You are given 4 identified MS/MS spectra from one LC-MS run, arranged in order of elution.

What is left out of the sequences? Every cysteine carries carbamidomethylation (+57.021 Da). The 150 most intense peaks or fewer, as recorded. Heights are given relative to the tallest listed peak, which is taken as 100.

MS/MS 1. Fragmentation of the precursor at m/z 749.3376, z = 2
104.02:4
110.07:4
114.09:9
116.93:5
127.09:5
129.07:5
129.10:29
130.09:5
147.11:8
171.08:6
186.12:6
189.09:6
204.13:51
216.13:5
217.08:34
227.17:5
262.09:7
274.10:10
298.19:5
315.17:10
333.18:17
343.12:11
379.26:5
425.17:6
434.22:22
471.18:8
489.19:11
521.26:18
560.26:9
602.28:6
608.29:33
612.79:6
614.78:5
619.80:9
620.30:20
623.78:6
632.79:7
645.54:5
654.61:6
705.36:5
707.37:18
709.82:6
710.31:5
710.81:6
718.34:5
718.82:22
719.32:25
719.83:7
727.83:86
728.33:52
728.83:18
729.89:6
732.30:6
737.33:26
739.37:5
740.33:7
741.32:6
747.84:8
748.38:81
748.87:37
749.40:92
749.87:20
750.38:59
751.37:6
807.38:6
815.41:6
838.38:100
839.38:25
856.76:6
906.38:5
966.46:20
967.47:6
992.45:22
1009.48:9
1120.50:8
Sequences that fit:
* TDGSQK[Carbamyl]TESSTEGK (85%)
* [Carbamyl]-TDGSQKTESSTEGK (10%)
What each peak is (top candidate): {"838.38": "y8", "204.13": "y2", "217.08": "b2", "608.29": "y6", "129.10": "y1-18", "737.33": "y7", "839.38": "y8 isotope", "719.32": "y7-18", "434.22": "y4", "992.45": "y9-17", "521.26": "y5", "333.18": "y3", "343.12": "b4-18", "489.19": "b5", "315.17": "y3-18", "274.10": "b3", "560.26": "y10-18(2+)", "1009.48": "y9", "471.18": "b5-18", "1120.50": "y10-17", "147.11": "y1", "740.33": "precursor-18(2+)", "632.79": "y12-17(2+)", "189.09": "a2", "612.79": "y11(2+)", "186.12": "y2-18", "130.09": "y1-17"}

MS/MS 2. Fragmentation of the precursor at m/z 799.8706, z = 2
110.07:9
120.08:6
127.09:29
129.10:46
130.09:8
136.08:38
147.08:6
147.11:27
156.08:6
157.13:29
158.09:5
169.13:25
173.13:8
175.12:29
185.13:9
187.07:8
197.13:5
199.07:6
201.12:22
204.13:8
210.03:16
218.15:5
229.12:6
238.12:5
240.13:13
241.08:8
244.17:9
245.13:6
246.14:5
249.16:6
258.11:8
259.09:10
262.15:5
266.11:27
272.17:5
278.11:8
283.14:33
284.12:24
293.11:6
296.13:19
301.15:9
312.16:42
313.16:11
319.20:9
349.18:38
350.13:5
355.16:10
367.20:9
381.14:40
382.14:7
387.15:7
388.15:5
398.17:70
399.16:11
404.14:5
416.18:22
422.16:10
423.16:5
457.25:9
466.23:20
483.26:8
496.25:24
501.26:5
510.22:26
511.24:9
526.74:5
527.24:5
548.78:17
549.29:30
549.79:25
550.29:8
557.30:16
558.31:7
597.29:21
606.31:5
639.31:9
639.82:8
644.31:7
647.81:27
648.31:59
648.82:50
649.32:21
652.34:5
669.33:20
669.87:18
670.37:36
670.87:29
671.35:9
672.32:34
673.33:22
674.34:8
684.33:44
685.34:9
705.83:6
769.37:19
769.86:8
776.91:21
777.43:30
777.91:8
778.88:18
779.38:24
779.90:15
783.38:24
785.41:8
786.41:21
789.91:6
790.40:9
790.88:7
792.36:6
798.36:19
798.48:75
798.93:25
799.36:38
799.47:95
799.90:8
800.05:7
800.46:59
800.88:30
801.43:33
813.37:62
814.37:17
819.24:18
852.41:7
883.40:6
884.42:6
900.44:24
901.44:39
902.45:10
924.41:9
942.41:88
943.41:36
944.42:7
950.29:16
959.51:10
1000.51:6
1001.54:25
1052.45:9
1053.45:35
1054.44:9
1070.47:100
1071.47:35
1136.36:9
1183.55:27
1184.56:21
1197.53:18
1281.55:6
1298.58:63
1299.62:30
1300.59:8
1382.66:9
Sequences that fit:
* [Carbamyl]-EKDIQEESTFSSR (99%)
What each peak is: {"1070.47": "y9", "942.41": "y8", "398.17": "b3-18", "1298.58": "y11", "813.37": "y7", "684.33": "y6", "349.18": "y3", "943.41": "y8 isotope", "1071.47": "y9 isotope", "1053.45": "y9-17", "283.14": "b2-18", "175.12": "y1", "1183.55": "y10", "284.12": "b2-17", "496.25": "y4", "416.18": "b3", "597.29": "y5", "1184.56": "y10 isotope", "814.37": "y7 isotope", "639.31": "b5-18", "685.34": "y6 isotope", "1052.45": "y9-18", "924.41": "y8-18", "301.15": "b2", "944.42": "y8 2nd isotope", "387.15": "int QEE", "1281.55": "y11-17", "120.08": "imm. F", "526.74": "y9-18(2+)", "158.09": "y1-17", "527.24": "y9-18(2+) isotope", "262.15": "y2"}

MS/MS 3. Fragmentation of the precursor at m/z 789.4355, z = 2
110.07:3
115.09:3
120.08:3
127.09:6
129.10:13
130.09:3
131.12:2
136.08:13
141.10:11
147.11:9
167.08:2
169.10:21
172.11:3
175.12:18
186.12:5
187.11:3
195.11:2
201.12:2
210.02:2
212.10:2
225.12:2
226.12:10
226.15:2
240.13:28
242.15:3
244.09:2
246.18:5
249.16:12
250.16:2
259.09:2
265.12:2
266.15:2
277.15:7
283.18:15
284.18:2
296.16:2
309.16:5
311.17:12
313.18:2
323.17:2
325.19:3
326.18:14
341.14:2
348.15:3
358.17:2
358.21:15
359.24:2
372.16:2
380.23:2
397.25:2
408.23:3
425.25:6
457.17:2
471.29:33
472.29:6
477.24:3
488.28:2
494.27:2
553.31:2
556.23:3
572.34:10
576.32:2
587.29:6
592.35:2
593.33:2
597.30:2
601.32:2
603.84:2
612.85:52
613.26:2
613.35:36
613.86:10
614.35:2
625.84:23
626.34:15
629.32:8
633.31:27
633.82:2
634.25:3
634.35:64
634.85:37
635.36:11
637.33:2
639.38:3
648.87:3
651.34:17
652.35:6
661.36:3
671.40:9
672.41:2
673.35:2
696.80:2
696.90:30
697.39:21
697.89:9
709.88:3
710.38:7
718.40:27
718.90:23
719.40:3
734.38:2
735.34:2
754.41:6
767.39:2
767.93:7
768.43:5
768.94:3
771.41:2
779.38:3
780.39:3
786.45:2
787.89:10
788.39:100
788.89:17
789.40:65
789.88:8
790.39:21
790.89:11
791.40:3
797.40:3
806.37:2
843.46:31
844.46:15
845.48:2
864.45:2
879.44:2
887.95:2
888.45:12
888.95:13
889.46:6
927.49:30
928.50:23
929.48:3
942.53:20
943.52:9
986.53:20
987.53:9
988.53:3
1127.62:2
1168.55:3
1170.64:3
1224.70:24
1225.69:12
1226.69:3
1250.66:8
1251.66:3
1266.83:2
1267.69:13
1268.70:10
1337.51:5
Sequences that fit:
* AAPAPGK[Carbamyl]VGDVTPQVK (99%)
What each peak is: {"634.35": "y12(2+)", "634.85": "y12(2+) isotope", "471.29": "y4", "843.46": "y8", "240.13": "b3", "718.40": "y14(2+)", "625.84": "y12-17(2+)", "718.90": "y14(2+) isotope", "942.53": "y9", "283.18": "a4", "626.34": "y12-17(2+) isotope", "844.46": "y8 isotope", "326.18": "int PGK[Carbamyl]", "129.10": "y1-18", "1267.69": "y12", "311.17": "b4", "635.36": "y12(2+) 2nd isotope", "1268.70": "y12 isotope", "226.12": "int APG", "572.34": "y5", "671.40": "y6", "147.11": "y1", "472.29": "y4 isotope", "246.18": "y2", "115.09": "a2", "719.40": "y14(2+) 2nd isotope", "130.09": "y1-17", "325.19": "int PQV", "408.23": "b5", "709.88": "y14-17(2+)", "1170.64": "y11", "661.36": "y13-17(2+)", "597.30": "int PGK[Carbamyl]VGD", "672.41": "y6 isotope", "494.27": "int PAPGK[Carbamyl]", "380.23": "a5", "323.17": "int PAPG", "266.15": "int PAP", "284.18": "a4 isotope"}

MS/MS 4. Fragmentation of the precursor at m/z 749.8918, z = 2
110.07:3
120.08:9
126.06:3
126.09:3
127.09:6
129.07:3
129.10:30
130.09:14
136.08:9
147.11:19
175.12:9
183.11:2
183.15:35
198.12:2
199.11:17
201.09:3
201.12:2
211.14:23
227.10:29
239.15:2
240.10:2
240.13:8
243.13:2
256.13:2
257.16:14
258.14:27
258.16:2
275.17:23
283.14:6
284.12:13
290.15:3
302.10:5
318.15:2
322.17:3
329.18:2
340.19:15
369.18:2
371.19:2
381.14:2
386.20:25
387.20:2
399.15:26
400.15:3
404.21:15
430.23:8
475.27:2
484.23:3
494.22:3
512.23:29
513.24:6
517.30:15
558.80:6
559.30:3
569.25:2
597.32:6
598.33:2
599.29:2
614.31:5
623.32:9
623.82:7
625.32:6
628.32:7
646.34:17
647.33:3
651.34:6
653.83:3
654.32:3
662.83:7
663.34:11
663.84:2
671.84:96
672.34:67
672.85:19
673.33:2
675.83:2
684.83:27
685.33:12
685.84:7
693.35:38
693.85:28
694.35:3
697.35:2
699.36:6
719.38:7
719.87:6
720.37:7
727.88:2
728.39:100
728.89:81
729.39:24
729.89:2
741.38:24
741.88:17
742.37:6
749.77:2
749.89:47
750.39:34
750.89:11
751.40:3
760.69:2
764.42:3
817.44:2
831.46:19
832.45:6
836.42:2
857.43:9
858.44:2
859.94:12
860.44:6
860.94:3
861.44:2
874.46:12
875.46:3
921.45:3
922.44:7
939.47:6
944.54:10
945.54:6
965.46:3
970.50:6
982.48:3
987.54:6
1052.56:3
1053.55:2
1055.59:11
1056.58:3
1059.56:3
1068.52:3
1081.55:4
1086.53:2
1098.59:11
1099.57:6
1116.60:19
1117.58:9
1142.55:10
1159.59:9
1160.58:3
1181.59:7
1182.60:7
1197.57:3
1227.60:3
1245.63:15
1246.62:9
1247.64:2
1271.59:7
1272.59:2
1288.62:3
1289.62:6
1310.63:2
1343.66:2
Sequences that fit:
* [Carbamyl]-LPEGDLGKEIEQK (95%)
What each peak is: {"671.84": "y12(2+)", "672.34": "y12(2+) isotope", "749.89": "precursor(2+)", "750.39": "precursor(2+) isotope", "129.10": "a1", "512.23": "int PEGDL", "258.14": "y2-17", "399.15": "int PEGD", "386.20": "y3-18", "741.38": "precursor-17(2+)", "275.17": "y2", "1116.60": "y10", "672.85": "y12(2+) 2nd isotope", "831.46": "y7", "147.11": "y1", "646.34": "y5", "741.88": "precursor-17(2+) isotope", "517.30": "y4", "1245.63": "y11", "404.21": "y3", "130.09": "y1-17", "257.16": "y2-18", "284.12": "int PEG", "750.89": "precursor(2+) 2nd isotope", "663.34": "y12-17(2+)", "944.54": "y8", "623.32": "y11(2+)", "662.83": "y12-18(2+)", "623.82": "y11(2+) isotope", "832.45": "y7 isotope", "558.80": "y10(2+)", "1099.57": "y10-17", "513.24": "int PEGDL isotope", "945.54": "y8 isotope", "614.31": "y11-18(2+)", "302.10": "int EGD", "751.40": "precursor(2+) 3rd isotope", "982.48": "b9", "1059.56": "y9", "965.46": "b9-17", "559.30": "y10(2+) isotope", "400.15": "int PEGD isotope", "569.25": "int PEGDLG", "836.42": "b8-17", "663.84": "y12-17(2+) isotope", "258.16": "y2-18 isotope"}

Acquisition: The sample derives from Homo sapiens. Enzyme: trypsin. Fragmentation: HCD.